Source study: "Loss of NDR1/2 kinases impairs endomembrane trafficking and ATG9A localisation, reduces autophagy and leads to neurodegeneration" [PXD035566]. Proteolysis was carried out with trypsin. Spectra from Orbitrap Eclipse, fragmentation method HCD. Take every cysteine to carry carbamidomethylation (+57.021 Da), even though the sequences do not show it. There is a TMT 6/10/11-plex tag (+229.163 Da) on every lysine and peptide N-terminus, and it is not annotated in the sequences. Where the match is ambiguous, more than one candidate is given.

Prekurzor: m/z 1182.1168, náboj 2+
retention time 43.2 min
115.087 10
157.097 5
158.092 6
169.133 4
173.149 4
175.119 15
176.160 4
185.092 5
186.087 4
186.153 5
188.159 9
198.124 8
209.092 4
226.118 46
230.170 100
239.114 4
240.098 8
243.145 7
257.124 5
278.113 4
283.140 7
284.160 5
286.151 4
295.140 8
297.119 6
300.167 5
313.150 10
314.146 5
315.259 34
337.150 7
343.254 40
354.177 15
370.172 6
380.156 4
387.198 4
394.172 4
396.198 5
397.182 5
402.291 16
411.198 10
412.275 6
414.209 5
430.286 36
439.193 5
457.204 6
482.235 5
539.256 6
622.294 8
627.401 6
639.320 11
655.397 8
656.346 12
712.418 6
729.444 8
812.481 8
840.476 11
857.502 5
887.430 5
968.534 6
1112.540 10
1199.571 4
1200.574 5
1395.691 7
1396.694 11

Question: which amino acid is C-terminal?
R, that is, arginine.

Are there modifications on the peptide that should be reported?
Nope.

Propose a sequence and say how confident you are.
LSPQGQQPVSPQSGSPQQQR (confidence 0.99)

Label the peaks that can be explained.
tag ion 230.17; b(1) 343.25; b(2) 430.29; a(1) 315.26; a(2) 402.29; internal QQP 354.18; y(1) 175.12; y(5) 656.35; y(5)-NH3 639.32; y(13) M+1 1396.69; b(6) 840.48; internal SPQ 313.15; y(10) 1112.54; internal PQGQ 411.20; b(4) 655.40; a(6) 812.48; internal SPQ-H2O 295.14; y(13) 1395.69; internal PQG 283.14; internal PQSGS 457.20; b(5) 712.42; a(4) 627.40; b(7) 968.53; y(1)-NH3 158.09; b(2)-H2O 412.28; internal SPQG 370.17; internal PQGQQ 539.26; y(11) M+1 1200.57; internal PQQQ 482.24; internal PVS 284.16; y(3)-NH3 414.21; internal QGQ 314.15; y(8) 887.43; y(11) 1199.57; y(2)-NH3 286.15

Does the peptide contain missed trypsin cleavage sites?
Zero missed sites.